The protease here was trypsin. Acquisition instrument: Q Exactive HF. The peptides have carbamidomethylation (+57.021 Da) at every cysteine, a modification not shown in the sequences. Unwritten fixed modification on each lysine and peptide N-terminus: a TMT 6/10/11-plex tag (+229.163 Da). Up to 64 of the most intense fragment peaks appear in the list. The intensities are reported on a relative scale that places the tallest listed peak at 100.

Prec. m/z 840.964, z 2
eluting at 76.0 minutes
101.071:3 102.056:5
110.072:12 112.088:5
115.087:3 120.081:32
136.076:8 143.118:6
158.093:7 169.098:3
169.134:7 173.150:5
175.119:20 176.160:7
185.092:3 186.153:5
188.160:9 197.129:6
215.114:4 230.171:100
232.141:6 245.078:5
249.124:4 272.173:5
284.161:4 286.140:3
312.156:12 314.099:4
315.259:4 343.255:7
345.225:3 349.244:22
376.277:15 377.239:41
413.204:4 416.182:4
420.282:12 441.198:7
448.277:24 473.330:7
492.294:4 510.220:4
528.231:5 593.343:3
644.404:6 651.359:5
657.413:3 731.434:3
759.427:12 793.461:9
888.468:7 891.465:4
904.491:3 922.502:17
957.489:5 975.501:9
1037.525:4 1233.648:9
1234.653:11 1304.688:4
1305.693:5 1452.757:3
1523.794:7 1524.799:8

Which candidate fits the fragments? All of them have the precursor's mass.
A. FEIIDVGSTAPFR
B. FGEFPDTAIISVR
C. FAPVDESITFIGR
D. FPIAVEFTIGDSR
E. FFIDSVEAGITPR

C, i.e. FAPVDESITFIGR. Counting the matched b and y ions gives 3 for A, 3 for B, 16 for C, 3 for D and 4 for E.

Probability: 99%
Explained peaks: 175.119 (y(1)+), 232.141 (y(2)+), 345.225 (y(3)+), 492.294 (y(4)+), 593.343 (y(5)+), 793.461 (y(7)+), 922.502 (y(8)+), 1037.525 (y(9)+), 1233.648 (y(11)+), 1304.688 (y(12)+), 377.239 (b(1)+), 448.277 (b(2)+), 644.404 (b(4)+), 759.427 (b(5)+), 888.468 (b(6)+), 975.501 (b(7)+), 158.093 (y(1)-NH3+), 215.114 (y(2)-NH3+), 904.491 (y(8)-H2O+), 957.489 (b(7)-H2O+), 349.244 (a(1)+), 420.282 (a(2)+), 731.434 (a(5)+), 169.098 (int AP), 169.134 (int PV-CO), 197.129 (int PV), 245.078 (int DE), 249.124 (int TF), 312.156 (int PVD), 441.198 (int PVDE), 528.231 (int PVDES), 102.056 (imm. E), 112.088 (imm. R-NH3), 120.081 (imm. F), 230.171 (whole tag), 1234.653 (y(11)+ iso1), 1305.693 (y(12)+ iso1)